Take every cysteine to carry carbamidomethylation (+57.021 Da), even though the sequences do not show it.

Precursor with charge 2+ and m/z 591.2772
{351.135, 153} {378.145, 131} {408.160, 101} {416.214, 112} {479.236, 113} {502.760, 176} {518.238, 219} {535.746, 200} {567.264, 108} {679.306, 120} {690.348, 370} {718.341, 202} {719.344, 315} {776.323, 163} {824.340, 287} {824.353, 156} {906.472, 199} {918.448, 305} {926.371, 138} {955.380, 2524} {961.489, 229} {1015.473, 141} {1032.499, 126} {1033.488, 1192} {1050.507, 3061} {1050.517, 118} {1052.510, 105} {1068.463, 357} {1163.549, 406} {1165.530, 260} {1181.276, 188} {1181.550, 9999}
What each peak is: 351.14 is y3 +SNM, 955.38 is y9, 1068.46 is y10 +L, 718.34 is b7, 918.45 is b9 +LS, 1032.50 is b10 +N, 1015.47 is b10-NH3, 690.35 is a7, 1181.55 is precursor
First choice: ILPGVEALSNM, carrying a calcium ion in place of two protons (+37.947 Da) at an undetermined site (strong, 90%)
Protein match: Phosphoglycerate kinase 2 (Pgk2, P09041)
Species: Mus musculus

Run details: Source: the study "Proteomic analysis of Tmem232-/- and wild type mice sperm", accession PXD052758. Source organism: Mus musculus. Experimental condition: material: sperm from caudal epididymis; time: 8 weeks old; multiplexed genotypes: Tmem232 knockout and wild type. enzyme=trypsin. Source instrument: timsTOF Pro. Charge deconvolution was applied to those fragments whose charge was readable.